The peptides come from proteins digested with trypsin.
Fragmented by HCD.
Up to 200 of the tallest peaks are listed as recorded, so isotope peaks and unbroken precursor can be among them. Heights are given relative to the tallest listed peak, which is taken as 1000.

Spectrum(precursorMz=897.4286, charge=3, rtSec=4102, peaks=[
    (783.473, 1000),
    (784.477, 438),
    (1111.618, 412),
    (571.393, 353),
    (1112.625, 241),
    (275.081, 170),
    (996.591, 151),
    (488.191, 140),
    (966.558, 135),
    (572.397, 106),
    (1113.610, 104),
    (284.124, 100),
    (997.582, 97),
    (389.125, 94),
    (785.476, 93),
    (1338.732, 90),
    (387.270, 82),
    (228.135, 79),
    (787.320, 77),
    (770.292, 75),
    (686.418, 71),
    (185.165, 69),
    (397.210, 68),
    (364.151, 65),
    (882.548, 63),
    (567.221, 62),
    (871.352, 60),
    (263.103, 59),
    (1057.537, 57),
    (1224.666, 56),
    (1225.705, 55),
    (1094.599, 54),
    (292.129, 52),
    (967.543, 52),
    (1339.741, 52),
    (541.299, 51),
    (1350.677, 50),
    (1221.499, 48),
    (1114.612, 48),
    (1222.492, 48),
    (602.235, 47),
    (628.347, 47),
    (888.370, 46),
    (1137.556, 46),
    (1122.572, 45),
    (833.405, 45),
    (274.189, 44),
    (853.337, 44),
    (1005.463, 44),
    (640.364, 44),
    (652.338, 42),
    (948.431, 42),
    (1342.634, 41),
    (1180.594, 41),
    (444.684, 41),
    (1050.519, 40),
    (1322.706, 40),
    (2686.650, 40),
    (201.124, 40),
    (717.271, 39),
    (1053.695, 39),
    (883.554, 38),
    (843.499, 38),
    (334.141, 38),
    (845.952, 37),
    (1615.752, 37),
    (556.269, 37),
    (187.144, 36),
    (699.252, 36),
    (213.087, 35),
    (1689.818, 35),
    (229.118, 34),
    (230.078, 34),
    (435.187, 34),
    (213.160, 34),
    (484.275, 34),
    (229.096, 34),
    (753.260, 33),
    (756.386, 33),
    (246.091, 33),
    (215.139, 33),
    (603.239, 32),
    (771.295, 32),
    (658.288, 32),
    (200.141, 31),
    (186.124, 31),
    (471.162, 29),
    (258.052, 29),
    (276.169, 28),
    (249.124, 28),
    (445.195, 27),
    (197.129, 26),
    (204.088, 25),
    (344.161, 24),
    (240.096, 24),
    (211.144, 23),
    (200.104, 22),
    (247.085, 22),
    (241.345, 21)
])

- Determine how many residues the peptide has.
  24 residues.

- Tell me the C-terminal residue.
  Arginine, i.e. R.

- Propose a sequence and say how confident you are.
  #1 NC[Carbamidomethyl]NVNNATFDAMNIDNVPDAIIVR: 0.99

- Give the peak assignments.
  274.189 y2, 387.270 y3, 571.393 y5, 686.418 y6, 783.473 y7, 882.548 y8, 996.591 y9, 1111.618 y10, 1338.732 y12, 275.081 b2, 389.125 b3, 488.191 b4, 602.235 b5, 787.320 b7, 888.370 b8, 1221.499 b11, 1094.599 y10-NH3, 258.052 b2-NH3, 471.162 b4-NH3, 699.252 b6-NH3, 770.292 b7-NH3, 871.352 b8-NH3, 247.085 a2, 185.165 internal IV-CO, 197.129 internal VP, 200.141 internal NI-CO, 201.124 internal ID-CO, 213.087 internal PD, 213.160 internal IV, 228.135 internal NI, 229.118 internal ID, 230.078 internal DN, 246.091 internal MN, 249.124 internal TF, 263.103 internal FD, 284.124 internal PDA, 334.141 internal FDA, 364.151 internal TFD, 397.210 internal PDAI, 435.187 internal ATFD, 572.397 y5 iso1, 603.239 b5 iso1, 771.295 b7-NH3 iso1, 784.477 y7 iso1, 785.476 y7 iso2, 883.554 y8 iso1, 1112.625 y10 iso1, 1222.492 b11 iso1, 1339.741 y12 iso1

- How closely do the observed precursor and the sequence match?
  The error is +1.9 ppm, given a calculated m/z of 897.4269.

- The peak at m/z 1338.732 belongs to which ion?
  m/z 1338.732 is identified as y12, representing the last 12 residues (NIDNVPDAIIVR), charge 1+.

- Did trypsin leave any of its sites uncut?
  None were missed.